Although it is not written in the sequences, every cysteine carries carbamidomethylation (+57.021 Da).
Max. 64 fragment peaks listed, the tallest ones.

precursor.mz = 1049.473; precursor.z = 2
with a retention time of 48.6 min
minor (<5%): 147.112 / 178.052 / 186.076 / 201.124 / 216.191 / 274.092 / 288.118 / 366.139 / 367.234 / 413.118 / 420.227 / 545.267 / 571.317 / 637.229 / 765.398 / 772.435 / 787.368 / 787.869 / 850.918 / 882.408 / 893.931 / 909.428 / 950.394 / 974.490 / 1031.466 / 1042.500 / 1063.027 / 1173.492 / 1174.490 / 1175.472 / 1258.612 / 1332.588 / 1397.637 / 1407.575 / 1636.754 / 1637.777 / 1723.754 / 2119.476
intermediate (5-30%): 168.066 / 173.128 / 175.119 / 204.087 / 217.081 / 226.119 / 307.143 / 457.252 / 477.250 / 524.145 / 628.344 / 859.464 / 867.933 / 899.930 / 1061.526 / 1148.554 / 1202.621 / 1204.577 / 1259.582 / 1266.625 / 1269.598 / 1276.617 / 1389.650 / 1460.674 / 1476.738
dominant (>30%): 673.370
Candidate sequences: {"SQ(+0.98)ASSCSLQSSDSVPVGLCK": 0.98}
Mods: deamidation on Q2
Elemental formula: C83H140N24O35S2
Calculated monoisotopic mass: 2096.9354 Da
Share of listed intensity explained: 54%
Cleavages seen: 15 of 19
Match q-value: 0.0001
Source protein: Fetuin-B (FETUB, Q9UGM5)
Order not fixed by the main ion series: S1-Q2, S7-L8, P15-V16
Identified fragments: {"147.112": "y1", "173.128": "internal SL-CO", "201.124": "internal SL", "217.081": "b2", "288.118": "b3", "307.143": "y2", "367.234": "internal PVGL", "420.227": "y3", "477.250": "y4", "673.370": "y6", "772.435": "y7", "859.464": "y8", "950.394": "b9", "974.490": "y9", "1061.526": "y10", "1148.554": "y11", "1258.612": "y12-H2O", "1259.582": "y12-NH3", "1276.617": "y12", "1407.575": "b14-H2O", "1476.738": "y14", "1636.754": "y15"}

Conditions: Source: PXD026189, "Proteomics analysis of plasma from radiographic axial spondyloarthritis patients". Sample from Homo sapiens. The digestion used trypsin. The instrument was Q Exactive HF.